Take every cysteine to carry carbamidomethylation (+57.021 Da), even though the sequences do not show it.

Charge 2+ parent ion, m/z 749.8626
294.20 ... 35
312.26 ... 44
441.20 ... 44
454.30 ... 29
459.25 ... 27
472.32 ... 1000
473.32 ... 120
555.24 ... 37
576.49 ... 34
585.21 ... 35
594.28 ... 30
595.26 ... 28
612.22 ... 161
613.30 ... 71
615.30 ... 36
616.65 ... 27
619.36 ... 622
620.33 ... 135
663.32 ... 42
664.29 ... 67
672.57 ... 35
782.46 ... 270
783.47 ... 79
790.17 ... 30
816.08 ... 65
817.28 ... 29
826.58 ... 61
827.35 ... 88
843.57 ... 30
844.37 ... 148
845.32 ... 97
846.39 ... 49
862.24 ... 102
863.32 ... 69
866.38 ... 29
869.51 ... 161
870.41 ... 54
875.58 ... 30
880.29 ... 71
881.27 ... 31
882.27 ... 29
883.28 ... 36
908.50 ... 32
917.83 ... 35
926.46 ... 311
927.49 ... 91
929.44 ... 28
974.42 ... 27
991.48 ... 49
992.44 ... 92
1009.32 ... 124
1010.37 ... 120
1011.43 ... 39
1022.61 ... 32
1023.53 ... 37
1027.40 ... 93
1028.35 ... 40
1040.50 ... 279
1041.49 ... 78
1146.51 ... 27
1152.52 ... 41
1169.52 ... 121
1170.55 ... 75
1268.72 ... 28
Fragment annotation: y4 (472.32), y5 (619.36), y8 (926.46), y9 (1040.50), y6 (782.46), y7 (869.51), b6-H2O (612.22), y5 M+1 (620.33), b9-H2O (1009.32), y10 (1169.52), y4 M+1 (473.32), b8-H2O (862.24), b9 (1027.40), y8 M+1 (927.49), y6 M+1 (783.47), y9 M+1 (1041.49), y10 M+1 (1170.55), b8 (880.29), y7 M+1 (870.41), b3-H2O (312.26), b4-H2O (441.20), y10-NH3 (1152.52), b9 M+1 (1028.35), b5-H2O (555.24), y9-NH3 (1023.53), y8-H2O (908.50), b8 M+1 (881.27), y4-H2O (454.30), y11 (1268.72), b4 (459.25)
Potential peptides:
  ETVENGSYFPLSR - 0.99
Theoretical neutral mass: 1497.7100 Da
Backbone bonds with an ion: 8 of 12
From protein: Phosphate-binding protein (B9G79_10625, A0A1Z3N950)
Taxon: Bdellovibrio bacteriovorus

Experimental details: The protein sample was treated with trypsin for digestion. The method of fragmentation was CID. Fragment tolerance: 0.5 m/z.